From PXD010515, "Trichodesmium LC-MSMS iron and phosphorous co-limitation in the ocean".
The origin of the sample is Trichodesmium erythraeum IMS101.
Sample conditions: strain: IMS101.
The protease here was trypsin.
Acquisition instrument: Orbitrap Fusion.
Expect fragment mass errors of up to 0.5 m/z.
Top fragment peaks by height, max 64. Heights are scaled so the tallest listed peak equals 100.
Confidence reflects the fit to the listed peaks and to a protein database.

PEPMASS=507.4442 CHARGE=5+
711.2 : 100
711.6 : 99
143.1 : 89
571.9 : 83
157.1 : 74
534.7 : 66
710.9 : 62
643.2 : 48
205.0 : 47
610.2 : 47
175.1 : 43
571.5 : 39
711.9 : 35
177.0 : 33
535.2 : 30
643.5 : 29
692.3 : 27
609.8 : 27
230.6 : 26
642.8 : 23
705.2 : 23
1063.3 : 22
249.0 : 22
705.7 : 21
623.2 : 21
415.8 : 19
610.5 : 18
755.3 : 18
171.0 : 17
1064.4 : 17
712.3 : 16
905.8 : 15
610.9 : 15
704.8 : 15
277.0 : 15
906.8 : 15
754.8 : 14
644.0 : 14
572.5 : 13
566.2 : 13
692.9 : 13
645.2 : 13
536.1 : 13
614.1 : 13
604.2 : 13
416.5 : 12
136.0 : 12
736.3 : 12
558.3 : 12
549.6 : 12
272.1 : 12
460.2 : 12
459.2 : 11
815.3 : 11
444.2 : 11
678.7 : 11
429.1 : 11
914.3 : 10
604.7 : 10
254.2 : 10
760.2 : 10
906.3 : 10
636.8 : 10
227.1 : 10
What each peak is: [(175.1, "y1 +R"), (571.9, "y13(3+)"), (610.2, "y14(3+) +D"), (643.2, "y15(3+) +V"), (711.2, "y17(3+) +GF"), (754.8, "y18(3+) +M"), (171.0, "b2 +GI"), (272.1, "b3 +T"), (157.1, "y1-18"), (558.3, "y4-17"), (254.2, "b3-18"), (143.1, "a2"), (460.2, "y3 or b5"), (535.2, "b14(3+) or y8(2+)"), (692.3, "y16(3+) or b18(3+)"), (914.3, "y14(2+) or y7-17")]
Proposed peptide: GITMGFVDLMREDHVEQDRER [99%]
PTMs: none; Theoretical neutral mass: 2532.1849 Da